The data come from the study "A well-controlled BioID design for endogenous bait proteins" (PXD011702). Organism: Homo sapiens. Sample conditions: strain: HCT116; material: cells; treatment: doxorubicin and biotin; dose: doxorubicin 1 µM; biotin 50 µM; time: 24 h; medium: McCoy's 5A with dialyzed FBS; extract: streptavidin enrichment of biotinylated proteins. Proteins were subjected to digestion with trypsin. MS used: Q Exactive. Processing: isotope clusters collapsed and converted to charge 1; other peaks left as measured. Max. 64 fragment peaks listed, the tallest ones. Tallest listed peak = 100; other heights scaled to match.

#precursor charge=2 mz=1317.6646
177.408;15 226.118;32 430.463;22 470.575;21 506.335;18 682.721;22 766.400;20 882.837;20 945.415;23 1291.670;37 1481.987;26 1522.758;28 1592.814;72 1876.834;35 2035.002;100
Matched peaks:
226.118 internal-PQ
506.335 y4
1291.670 y11
1592.814 y14
2035.002 y18
Best candidate: SSPQSILDDVAMVLDEEAEVFIVK
Reliability: 60%
Observed mass: 2633.315 Da